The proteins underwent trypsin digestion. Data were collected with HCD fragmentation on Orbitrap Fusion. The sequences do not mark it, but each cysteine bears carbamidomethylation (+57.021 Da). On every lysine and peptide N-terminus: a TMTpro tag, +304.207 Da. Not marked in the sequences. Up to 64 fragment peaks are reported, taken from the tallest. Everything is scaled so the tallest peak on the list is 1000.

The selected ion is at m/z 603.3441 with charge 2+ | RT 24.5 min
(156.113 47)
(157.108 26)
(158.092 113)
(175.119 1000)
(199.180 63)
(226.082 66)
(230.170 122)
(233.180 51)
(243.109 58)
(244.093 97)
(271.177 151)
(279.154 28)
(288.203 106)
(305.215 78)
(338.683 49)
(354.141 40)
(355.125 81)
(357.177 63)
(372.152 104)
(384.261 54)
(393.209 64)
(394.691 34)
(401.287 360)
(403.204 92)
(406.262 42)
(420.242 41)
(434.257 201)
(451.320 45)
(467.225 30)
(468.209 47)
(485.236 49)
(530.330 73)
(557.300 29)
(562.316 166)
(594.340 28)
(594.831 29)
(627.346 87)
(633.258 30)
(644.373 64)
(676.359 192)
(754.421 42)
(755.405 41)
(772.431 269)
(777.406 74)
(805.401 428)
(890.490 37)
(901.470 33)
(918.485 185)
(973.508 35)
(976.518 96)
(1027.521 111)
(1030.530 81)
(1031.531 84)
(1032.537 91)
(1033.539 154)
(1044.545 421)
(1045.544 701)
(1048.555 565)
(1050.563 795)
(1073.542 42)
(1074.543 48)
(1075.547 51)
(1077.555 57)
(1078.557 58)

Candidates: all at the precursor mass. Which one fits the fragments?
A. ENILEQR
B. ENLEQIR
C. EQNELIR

C. Tally of matched b and y ions: 3 for A, 5 for B and 11 for C.

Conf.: 0.99
Peaks accounted for: {"y1": 175.119, "y2": 288.203, "y3": 401.287, "y4": 530.330, "y5": 644.373, "y6": 772.431, "b1": 434.257, "b2": 562.316, "b3": 676.359, "b4": 805.401, "b5": 918.485, "y1-H2O": 157.108, "y1-NH3": 158.092, "y2-NH3": 271.177, "y3-NH3": 384.261, "y5-NH3": 627.346, "y6-H2O": 754.421, "y6-NH3": 755.405, "a1": 406.262, "a4": 777.406, "a5": 890.490, "p-H2O^2": 594.340, "p-NH3^2": 594.831, "int(NE-H2O)": 226.082, "int(QN)": 243.109, "int(NE)": 244.093, "int(QNE-H2O)": 354.141, "int(NEL)": 357.177, "int(QNE)": 372.152, "int(QNEL)": 485.236, "whole tag": 305.215}